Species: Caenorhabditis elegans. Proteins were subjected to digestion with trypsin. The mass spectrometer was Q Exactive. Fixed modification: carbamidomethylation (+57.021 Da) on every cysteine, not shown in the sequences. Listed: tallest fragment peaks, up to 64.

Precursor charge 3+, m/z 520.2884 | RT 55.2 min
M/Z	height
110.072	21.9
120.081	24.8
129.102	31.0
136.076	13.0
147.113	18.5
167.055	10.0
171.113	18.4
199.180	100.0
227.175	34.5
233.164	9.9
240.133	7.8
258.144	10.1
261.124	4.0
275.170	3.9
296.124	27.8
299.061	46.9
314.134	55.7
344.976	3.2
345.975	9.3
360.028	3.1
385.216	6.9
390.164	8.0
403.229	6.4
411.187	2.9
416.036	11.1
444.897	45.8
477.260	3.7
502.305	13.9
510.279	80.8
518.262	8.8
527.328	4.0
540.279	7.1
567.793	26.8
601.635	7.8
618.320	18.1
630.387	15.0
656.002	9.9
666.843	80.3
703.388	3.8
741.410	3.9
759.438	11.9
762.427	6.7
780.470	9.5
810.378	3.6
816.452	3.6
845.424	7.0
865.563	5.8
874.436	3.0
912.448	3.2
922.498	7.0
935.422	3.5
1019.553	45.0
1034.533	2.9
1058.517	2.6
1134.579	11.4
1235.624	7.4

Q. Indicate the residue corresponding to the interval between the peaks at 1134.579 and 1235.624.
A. The two peaks differ by 101.045; this matches threonine (T), residue mass 101.048.

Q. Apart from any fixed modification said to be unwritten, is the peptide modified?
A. None.

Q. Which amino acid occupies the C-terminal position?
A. The residue is lysine (K).

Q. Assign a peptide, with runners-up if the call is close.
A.
- ILPTDPYEKVQQK (confidence 0.99)

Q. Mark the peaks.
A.
* 129.102 = y(1)-H2O
* 136.076 = Y immonium
* 147.113 = y(1)
* 199.180 = a(2)
* 227.175 = b(2)
* 258.144 = y(2)-NH3
* 261.124 = internal PY
* 275.170 = y(2)
* 296.124 = internal PTD-H2O
* 314.134 = internal PTD
* 385.216 = y(3)-H2O
* 390.164 = internal PYE
* 403.229 = y(3)
* 411.187 = internal PTDP
* 444.897 = y(11)^3
* 510.279 = y(8)^2
* 518.262 = internal PYEK
* 567.793 = y(9)^2
* 618.320 = y(10)^2
* 630.387 = y(5)
* 666.843 = y(11)^2
* 759.438 = y(6)
* 922.498 = y(7)
* 1019.553 = y(8)
* 1134.579 = y(9)
* 1235.624 = y(10)